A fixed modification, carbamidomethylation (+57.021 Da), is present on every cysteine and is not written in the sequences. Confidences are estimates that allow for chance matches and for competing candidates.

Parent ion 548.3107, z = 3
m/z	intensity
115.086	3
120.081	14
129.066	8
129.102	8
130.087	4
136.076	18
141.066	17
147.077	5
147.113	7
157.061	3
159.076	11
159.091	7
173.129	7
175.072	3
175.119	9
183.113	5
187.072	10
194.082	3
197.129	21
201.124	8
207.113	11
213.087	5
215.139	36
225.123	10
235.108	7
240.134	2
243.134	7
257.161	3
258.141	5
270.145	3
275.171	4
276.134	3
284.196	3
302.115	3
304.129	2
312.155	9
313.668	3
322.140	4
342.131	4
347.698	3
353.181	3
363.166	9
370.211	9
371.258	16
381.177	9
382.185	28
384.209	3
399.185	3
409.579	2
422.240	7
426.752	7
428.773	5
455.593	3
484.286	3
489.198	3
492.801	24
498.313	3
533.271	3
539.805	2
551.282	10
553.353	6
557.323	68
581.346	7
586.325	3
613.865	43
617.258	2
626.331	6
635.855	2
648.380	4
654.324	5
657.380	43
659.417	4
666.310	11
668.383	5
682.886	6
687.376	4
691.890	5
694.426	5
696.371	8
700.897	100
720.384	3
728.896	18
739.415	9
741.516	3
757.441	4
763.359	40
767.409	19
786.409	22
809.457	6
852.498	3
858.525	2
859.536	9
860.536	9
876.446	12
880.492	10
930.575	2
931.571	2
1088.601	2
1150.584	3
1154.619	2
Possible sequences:
1. ELSSLEQDLLALRR (near certain, 99%)
Modifications: none
Chemical formula: C70H123N21O24
Error: +3.2 ppm
Explained intensity: 44%
Cleavages seen: 9 of 13
Precursor neutral mass: 1641.910 Da
Order not shown by the fragments: L9-R13
Peak assignments: 700.897 y12^2; 557.323 y9^2; 613.865 y10^2; 657.380 y11^2; 215.139 a2; 492.801 y8^2; 371.258 y6^2; 225.123 b2-18; 312.155 b3-18; 175.119 y1; 201.124 int(LS); 173.129 int(LS-28); 243.134 b2; 147.077 int(SS-28); 428.773 y7^2; 691.890 y12-18^2; 183.113 int(LS-18); 648.380 y11-18^2; 757.441 y13^2; 484.286 y8-17^2; 741.516 y6; 399.185 b4-18; 175.072 int(SS); 157.061 int(SS-18); 498.313 y4-17

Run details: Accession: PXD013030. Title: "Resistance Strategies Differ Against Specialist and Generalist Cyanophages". Sample conditions: organism: Synechococcus; treatment: cyanophage infection. The proteins were cleaved with trypsin. How were the spectra acquired? On Q Exactive, using HCD.